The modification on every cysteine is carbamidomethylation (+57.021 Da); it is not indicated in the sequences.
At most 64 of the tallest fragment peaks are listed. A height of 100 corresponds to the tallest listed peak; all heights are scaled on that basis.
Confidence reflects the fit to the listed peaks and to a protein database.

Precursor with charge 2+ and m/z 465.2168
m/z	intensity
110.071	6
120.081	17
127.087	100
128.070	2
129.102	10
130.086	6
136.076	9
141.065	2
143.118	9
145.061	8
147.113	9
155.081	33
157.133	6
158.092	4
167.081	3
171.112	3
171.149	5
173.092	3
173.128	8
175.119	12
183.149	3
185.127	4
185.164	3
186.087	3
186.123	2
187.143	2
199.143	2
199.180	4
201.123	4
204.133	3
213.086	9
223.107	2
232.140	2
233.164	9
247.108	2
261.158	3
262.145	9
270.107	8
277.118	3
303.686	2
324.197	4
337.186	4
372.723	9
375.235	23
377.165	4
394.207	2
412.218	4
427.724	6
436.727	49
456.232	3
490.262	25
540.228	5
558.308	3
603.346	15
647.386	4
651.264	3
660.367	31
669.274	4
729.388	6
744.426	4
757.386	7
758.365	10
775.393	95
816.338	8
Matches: {"IFEYDDK": "high"}
Mods: none | Molecular formula: C43H60N8O15 | Monoisotopic mass: 928.4178 Da | Bond coverage: 5 of 6 | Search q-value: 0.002 | Protein's organism: Arabidopsis thaliana | Peptide ends: one end was not made by the enzyme
Annotation:
120.081 → imm(F)
129.102 → y1-18
147.113 → y1
233.164 → a2
136.076 → imm(Y)
816.338 → y6
130.086 → y1-17
540.228 → y4
669.274 → y5
377.165 → y3
261.158 → b2
651.264 → y5-18

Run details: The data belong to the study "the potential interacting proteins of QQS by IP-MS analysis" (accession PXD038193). Source organism: Arabidopsis thaliana. Conditions of this sample: material: anthers; time: flower stage 12-15; genotype: QQS overexpression (35S:QQS-Flag); extract: anti-FLAG immunoprecipitation. The proteins underwent trypsin digestion. Tandem mass spectra were obtained on LTQ by means of HCD fragmentation.